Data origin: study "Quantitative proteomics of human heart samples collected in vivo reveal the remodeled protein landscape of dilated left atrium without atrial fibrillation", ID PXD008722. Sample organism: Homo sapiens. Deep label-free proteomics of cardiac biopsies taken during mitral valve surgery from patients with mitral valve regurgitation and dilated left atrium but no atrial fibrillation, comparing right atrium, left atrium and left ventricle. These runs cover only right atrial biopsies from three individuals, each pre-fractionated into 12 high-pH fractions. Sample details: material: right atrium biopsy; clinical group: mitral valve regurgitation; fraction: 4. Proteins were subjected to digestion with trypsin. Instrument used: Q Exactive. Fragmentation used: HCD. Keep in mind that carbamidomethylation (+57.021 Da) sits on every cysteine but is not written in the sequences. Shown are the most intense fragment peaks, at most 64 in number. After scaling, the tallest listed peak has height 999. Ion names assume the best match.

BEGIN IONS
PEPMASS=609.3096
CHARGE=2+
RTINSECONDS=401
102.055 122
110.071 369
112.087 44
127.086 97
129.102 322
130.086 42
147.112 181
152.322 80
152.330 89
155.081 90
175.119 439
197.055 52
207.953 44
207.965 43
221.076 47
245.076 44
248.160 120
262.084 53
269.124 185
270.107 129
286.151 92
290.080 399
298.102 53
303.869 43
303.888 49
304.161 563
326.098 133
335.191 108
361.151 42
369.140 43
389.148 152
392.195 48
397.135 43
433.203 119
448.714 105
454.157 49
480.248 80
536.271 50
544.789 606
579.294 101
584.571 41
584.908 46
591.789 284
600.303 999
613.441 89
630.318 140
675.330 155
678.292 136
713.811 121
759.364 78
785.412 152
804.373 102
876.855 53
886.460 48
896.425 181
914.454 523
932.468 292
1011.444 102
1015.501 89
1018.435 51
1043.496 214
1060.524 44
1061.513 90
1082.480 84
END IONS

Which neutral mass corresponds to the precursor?
1216.605 Da, obtained as 2 × (m/z − 1.00728).

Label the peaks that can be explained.
175.119 y1 +R, 304.161 y2 +E, 433.203 y3 +E, 675.330 y5 +LE, 804.373 y6 +E, 932.468 y7 +K, 544.789 y8^2 +R, 286.151 b2 +ER, 785.412 b6, 914.454 b7 +E, 1043.496 b8 +E, 536.271 y8-17^2, 269.124 b2-17, 102.055 a1, 886.460 a7, 1015.501 a8, 600.303 parent-18^2, 112.087 imm R-17

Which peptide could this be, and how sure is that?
{"ERKELEEER": "confident, 99%"}

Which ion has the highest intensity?
The peak at m/z 600.303 is parent-18^2: the whole peptide after loss of water.